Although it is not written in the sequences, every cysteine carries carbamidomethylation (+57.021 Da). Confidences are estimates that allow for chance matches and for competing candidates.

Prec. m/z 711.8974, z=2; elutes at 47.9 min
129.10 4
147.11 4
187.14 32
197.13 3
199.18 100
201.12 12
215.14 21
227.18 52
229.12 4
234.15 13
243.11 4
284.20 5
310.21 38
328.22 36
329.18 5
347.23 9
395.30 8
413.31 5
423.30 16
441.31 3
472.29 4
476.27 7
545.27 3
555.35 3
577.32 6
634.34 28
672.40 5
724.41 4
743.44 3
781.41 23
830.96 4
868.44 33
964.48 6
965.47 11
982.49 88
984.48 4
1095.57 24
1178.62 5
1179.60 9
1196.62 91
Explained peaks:
129.10: y1-18
147.11: y1
187.14: internal-IT-28
197.13: internal-IT-18
199.18: a2
201.12: internal-LS
215.14: internal-IT
227.18: b2
234.15: y2
310.21: b3-18
328.22: b3
329.18: internal-TIN
347.23: y3
413.31: a4
423.30: b4-18
441.31: b4
476.27: y4
555.35: b5
577.32: y5
634.34: y6
781.41: y7
868.44: y8
964.48: y9-18
965.47: y9-17
982.49: y9
1095.57: y10
1178.62: y11-18
1179.60: y11-17
1196.62: y11
Peptide: IITINSFGTELSK, probability 70%; else IITLNSFGTELSK, probability 30%
Precursor neutral mass: 1421.780 Da

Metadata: Sample species: Homo sapiens. The fragments were produced by HCD.